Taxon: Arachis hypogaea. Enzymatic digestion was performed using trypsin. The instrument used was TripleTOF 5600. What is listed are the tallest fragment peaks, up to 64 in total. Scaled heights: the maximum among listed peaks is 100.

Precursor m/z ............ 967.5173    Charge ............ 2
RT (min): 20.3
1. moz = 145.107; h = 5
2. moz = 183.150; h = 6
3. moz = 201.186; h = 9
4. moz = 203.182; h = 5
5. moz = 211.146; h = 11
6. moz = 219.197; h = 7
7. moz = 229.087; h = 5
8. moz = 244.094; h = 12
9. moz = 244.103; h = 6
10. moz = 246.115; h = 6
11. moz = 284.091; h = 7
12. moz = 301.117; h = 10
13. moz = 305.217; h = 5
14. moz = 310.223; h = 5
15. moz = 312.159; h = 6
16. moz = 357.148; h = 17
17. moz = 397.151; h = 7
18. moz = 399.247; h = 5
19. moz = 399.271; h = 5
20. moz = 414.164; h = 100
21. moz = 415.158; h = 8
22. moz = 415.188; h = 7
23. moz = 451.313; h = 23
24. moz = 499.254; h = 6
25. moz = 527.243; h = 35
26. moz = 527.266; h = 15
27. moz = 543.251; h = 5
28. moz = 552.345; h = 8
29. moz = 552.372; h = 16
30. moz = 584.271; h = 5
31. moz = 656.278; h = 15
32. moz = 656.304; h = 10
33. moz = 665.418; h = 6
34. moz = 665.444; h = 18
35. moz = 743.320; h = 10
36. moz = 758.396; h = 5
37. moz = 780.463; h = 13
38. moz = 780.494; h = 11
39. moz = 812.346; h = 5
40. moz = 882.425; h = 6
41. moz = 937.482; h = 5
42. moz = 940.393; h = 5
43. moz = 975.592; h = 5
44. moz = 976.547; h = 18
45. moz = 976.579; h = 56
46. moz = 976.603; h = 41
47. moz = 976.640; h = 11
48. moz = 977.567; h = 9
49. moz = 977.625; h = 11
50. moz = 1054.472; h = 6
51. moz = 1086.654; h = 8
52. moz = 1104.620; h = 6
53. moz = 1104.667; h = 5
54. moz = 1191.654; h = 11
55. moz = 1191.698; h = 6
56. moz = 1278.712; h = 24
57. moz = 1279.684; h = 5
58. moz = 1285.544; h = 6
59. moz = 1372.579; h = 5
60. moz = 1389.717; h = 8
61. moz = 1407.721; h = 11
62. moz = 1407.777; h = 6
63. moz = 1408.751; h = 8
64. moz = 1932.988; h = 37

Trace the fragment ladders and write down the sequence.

With m/z 967.5173 and charge 2+, the precursor has a neutral mass of 1933.020 Da.

y series, read from the C-terminus, starting from water plus a proton (19.018):
y1 451.313: +432.295 = K(+304.21)
y2 552.372: +101.059 = T
y3 665.444: +113.072 = L/I
y4 780.463: +115.019 = D
y6 976.603: +196.140 = a gap that could be P + V
y7 1104.667: +128.064 = Q
y8 1191.698: +87.031 = S
y9 1278.712: +87.014 = S
Whole peptide (MH+) minus the last y ion: 655.32 = an unassigned stretch

b series from the N-terminal end, starting value H+ (1.007):
b(n) 414.164: +413.157 = an unassigned stretch
b(n) 527.243: +113.079 = L/I
b(n) 656.278: +129.035 = E
b(n) 743.320: +87.042 = S

From these steps alone: <gap 413.157>LESSQ<gap 196.140>DLTK(+304.21). Any L could be I.

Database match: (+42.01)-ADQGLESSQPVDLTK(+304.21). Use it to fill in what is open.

413.157: (+42.01)-ADQG, 413.155 by calculation
196.140: PV, 196.121 by calculation
Total: 1932.995 Da calculated, 1933.020 Da from the precursor.

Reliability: almost certain
Fragment annotation: b4 at 414.164; y6 at 976.603; b5 at 527.243; y9 at 1278.712; y1 at 451.313; y3 at 665.444; y2 at 552.372; b6 at 656.278; y4 at 780.463; internal DQ at 244.094; b7 at 743.320; y7-H2O at 1086.654; y10 at 1407.777; a5 at 499.254; y8 at 1191.698; b8-H2O at 812.346; b9-H2O at 940.393; y7 at 1104.667